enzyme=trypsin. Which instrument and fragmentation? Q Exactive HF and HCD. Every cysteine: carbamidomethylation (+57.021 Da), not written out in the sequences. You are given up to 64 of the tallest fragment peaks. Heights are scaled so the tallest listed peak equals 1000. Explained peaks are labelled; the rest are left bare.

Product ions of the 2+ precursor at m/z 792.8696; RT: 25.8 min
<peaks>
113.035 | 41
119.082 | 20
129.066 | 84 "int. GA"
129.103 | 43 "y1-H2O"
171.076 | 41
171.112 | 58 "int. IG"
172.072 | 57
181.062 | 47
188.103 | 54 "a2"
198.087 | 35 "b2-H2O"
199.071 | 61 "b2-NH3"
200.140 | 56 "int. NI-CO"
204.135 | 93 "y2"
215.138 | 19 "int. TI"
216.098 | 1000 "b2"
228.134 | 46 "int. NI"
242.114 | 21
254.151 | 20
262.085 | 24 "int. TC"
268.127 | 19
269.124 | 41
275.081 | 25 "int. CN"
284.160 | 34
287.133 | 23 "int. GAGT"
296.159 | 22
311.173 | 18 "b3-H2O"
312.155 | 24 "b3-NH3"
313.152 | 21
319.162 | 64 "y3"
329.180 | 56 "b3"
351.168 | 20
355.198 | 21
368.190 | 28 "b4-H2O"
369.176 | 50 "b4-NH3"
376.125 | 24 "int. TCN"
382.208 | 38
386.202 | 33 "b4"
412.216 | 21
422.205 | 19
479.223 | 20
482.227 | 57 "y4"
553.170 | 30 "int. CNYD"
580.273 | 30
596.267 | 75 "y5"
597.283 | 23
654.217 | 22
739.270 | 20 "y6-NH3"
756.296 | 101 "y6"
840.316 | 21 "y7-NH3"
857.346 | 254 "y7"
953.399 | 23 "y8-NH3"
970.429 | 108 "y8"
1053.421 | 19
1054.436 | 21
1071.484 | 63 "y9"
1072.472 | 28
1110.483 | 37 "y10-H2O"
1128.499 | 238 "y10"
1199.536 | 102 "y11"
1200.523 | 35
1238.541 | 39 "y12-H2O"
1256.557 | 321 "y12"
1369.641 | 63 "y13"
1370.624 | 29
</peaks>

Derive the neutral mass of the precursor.
Neutral mass: 1583.725 Da; formula: (m/z − 1.00728) × 2.

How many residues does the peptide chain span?
The peptide is 15 residues long.

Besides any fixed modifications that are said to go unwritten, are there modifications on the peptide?
No, nothing to report.

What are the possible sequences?
#1 TNIGAGTITCNYDGK - 0.99

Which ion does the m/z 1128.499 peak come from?
The ion at m/z 1128.499 is y10, corresponding to the last 10 residues (GTITCNYDGK), charge 1+.